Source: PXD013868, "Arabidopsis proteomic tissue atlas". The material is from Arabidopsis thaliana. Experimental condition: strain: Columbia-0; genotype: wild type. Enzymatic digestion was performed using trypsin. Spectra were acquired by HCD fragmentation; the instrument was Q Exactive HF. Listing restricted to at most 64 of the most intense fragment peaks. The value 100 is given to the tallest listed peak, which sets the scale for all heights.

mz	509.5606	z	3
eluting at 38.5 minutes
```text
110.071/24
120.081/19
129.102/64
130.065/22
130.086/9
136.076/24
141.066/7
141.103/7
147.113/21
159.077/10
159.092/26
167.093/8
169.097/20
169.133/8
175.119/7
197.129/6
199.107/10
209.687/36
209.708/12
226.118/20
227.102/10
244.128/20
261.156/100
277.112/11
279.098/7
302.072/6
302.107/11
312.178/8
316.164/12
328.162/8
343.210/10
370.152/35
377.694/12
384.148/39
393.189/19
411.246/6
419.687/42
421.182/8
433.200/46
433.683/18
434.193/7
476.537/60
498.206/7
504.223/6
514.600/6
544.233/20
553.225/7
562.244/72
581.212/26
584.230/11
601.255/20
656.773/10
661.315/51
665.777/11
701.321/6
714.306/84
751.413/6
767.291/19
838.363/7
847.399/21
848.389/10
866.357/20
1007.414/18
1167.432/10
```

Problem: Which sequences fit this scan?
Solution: VPEGHC(cam)WVEGDNK
Reliability: 0.99
Other possibilities: none in contention

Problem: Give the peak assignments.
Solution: y2 (261.156), y12²⁺ (714.306), y5 (562.244), y1-H2O (129.102), y12³⁺ (476.537), y6 (661.315), y4 (433.200), imm. W (159.092), int. PEGHC(cam) (581.212), imm. H (110.071), y7 (847.399), y1 (147.113), y5-H2O (544.233), y10²⁺ (601.255), y2-NH3 (244.128), b7 (866.357), int. PEGHC(cam)W (767.291), y8 (1007.414), b7²⁺ (433.683), y11²⁺ (665.777), y11-H2O²⁺ (656.773), int. PE (227.102), int. PE-CO (199.107), y1-NH3 (130.086), int. PEGH (421.182), a2 (169.133), a7 (838.363), b2 (197.129), y8²⁺ (504.223)